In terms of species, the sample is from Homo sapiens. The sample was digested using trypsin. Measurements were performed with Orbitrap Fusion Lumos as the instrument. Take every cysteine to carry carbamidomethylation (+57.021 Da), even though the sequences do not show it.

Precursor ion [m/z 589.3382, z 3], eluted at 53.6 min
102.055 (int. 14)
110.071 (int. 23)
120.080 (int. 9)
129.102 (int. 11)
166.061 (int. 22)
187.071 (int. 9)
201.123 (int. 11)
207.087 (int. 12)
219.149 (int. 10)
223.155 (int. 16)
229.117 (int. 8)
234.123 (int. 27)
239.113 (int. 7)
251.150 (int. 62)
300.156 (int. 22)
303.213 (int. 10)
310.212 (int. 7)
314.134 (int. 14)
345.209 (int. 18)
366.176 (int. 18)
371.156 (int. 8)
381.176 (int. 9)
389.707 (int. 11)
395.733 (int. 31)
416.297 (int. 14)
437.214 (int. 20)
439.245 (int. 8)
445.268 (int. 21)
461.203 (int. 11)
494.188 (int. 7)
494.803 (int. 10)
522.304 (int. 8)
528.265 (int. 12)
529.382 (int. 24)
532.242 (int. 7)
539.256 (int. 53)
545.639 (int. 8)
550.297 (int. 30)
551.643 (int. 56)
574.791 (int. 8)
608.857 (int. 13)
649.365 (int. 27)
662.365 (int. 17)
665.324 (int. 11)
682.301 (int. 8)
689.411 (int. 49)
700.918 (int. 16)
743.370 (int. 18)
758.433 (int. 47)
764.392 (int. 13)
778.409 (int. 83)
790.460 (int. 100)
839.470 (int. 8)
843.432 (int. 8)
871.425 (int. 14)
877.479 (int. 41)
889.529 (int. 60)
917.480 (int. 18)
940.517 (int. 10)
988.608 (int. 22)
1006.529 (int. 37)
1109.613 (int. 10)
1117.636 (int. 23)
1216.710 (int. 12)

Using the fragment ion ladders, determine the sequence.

Precursor (3+) at m/z 589.3382: neutral mass 1764.993 Da.

Reading from the C-terminal end, the y series starts at water plus a proton (19.018):
y2 303.213: +284.195 = a gap (could be K + R, in either order)
y3 416.297: +113.084 = L/I
y4 529.382: +113.085 = L/I
y5 689.411: +160.029 = C(+57.02)
y6 790.460: +101.049 = T
y7 889.529: +99.069 = V
y9 1117.636: +228.107 = a gap (could be D + L/I, or E + V, or M + P, in either order)
y10 1216.710: +99.074 = V
How far from the last y ion to MH+? 549.29 = residues not identified by this step

For the b series, read from the N-terminus and start from a proton (1.007):
b2 251.150: +250.143 = a gap (could be H + L/I, in either order)
b3 366.176: +115.026 = D
b4 437.214: +71.038 = A
b5 550.297: +113.083 = L/I
b6 649.365: +99.068 = V
b7 778.409: +129.044 = E
b8 877.479: +99.070 = V

Putting the steps together: <250.143>DALVEVVTCLL<284.195>. This is not a full sequence. Leu and Ile weigh the same, so both are written L.

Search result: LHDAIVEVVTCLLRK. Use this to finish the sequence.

- LH: calculated 250.143, observed 250.143
- RK: calculated 284.196, observed 284.195
Total: 1764.992 Da calculated, 1764.993 Da from the precursor.

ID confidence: 99%
Ion assignments:
303.213: y2
416.297: y3
529.382: y4
689.411: y5
345.209: y5^2+
790.460: y6
395.733: y6^2+
889.529: y7
445.268: y7^2+
494.803: y8^2+
1117.636: y9
1216.710: y10
608.857: y10^2+
700.918: y12^2+
758.433: y13^2+
551.643: y14^3+
251.150: b2
366.176: b3
437.214: b4
550.297: b5
649.365: b6
778.409: b7
389.707: b7^2+
877.479: b8
439.245: b8^2+
129.102: y1-H2O
223.155: a2
522.304: a5
187.071: DA internal
201.123: VT internal
229.117: VE internal
300.156: DAI internal
102.055: immonium E
110.071: immonium H